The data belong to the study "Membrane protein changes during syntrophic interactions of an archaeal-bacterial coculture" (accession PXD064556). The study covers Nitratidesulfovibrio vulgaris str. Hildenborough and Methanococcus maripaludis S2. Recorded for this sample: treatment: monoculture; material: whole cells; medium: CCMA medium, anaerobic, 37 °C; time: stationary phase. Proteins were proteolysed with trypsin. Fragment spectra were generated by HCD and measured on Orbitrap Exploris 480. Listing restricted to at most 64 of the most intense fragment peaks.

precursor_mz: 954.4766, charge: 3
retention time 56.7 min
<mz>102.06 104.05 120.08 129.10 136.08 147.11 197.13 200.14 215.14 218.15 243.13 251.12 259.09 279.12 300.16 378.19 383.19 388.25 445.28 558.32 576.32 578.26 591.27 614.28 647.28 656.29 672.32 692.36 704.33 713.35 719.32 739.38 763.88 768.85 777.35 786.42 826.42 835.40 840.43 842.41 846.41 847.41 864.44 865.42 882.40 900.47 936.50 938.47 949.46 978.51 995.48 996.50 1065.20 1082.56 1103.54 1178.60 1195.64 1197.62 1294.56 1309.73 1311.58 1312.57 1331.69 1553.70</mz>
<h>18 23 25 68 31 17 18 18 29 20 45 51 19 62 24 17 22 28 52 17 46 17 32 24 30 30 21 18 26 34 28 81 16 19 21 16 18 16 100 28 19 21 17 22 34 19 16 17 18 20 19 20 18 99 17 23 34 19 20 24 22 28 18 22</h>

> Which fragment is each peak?
840.43 is y8 | 1082.56 is y10 | 739.38 is y7 | 129.10 is y1-18 | 445.28 is y5 | 576.32 is y6 | 243.13 is int. IE | 882.40 is b8 | 1195.64 is y11 | 591.27 is b6 | 136.08 is Imm-Y | 215.14 is int. IT | 719.32 is b7 | 388.25 is y4 | 1312.57 is b12+i | 104.05 is Imm-M | 1178.60 is y11-17 | 1311.58 is b12 | 1553.70 is b14 | 218.15 is y2 | 1294.56 is b12-17 | 995.48 is b9 | 197.13 is int. IT-18 | 102.06 is Imm-E | 200.14 is y2-18 | 147.11 is y1 | 936.50 is y9-17

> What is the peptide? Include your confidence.
MGSMAIQYLDNSIELLEITYMGGLAK - 99%

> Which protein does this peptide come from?
D-3-phosphoglycerate dehydrogenase (serA, Q6LWW6, Methanococcus maripaludis), residues 333 to 358.

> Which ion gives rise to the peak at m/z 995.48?
Peak at m/z 995.48, assigned b9: the first 9 residues (MGSMAIQYL), charge 1+.

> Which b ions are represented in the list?
b6, b7, b8, b9, b12 and b14.